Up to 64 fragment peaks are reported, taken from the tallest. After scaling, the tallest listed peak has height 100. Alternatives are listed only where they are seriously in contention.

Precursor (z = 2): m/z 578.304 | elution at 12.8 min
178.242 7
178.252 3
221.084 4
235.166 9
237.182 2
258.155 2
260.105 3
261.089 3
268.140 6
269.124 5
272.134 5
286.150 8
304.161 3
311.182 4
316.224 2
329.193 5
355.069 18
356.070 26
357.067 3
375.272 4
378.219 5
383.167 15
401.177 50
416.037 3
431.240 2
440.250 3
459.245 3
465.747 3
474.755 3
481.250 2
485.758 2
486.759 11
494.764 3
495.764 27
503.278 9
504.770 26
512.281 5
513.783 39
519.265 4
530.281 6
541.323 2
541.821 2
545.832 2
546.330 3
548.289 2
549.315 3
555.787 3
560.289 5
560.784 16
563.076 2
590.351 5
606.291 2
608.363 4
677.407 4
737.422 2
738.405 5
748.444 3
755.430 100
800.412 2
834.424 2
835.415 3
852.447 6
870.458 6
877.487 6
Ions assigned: 258.155 -> a(2) | 268.140 -> b(2)-H2O | 269.124 -> b(2)-NH3 | 272.134 -> RD internal | 286.150 -> b(2) | 378.219 -> y(6)²⁺ | 383.167 -> b(3)-H2O | 401.177 -> b(3) | 459.245 -> y(3) | 486.759 -> b(8)-H2O²⁺ | 495.764 -> b(8)²⁺ | 513.783 -> y(8)²⁺ | 530.281 -> y(4) | 590.351 -> PKAHR internal | 738.405 -> y(6)-NH3 | 755.430 -> y(6) | 834.424 -> b(7) | 852.447 -> y(7)-H2O | 870.458 -> y(7)
Potential peptides: {"ERDPKAHRF": "very high, 99%"}
Modifications: none; Matched intensity: 58%; Cleavages seen: 7 of 8; Residues whose order the peaks leave open: P4-K5

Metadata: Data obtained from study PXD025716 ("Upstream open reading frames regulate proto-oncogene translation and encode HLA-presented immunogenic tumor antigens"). Source organism: Homo sapiens. Recorded for this sample: material: CD34-enriched hematopoietic progenitor cells from mobilized blood; clinical group: benign (no hematological malignancy); extract: HLA class I peptides (W6/32 immunoaffinity); method: nano-LC-MS/MS, Orbitrap Fusion Lumos, CID, positive. No protease was added before measurement. Tandem mass spectra were obtained by CID.